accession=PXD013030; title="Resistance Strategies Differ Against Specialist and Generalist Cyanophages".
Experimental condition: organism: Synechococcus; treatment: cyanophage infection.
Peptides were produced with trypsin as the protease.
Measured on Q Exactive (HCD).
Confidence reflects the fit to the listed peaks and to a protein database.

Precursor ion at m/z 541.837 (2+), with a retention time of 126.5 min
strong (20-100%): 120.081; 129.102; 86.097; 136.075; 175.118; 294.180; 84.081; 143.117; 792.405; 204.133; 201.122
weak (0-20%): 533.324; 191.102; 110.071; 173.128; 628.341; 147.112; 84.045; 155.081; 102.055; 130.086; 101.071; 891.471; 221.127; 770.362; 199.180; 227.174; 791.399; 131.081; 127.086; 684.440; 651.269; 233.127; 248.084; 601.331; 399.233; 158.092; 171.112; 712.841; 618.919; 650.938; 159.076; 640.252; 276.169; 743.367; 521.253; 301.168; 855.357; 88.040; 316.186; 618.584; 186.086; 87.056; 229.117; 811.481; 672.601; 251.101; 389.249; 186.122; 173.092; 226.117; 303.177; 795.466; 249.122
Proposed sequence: RLEPVSLIR, strong, 90%
Mods: none
Formula: C48H87N15O13
Calculated mass: 1081.6608 Da
Share of listed intensity explained: 19%
Cleavages seen: 3 of 8
Order not fixed by the main ion series: R1-E3, P4-L7
Explained peaks: immonium L/I 86.10; y1 175.12; parent-NH3^2 533.32; immonium E-H2O 84.05; immonium E 102.06; y6 684.44; b3 399.23; y1-NH3 158.09; b7 795.47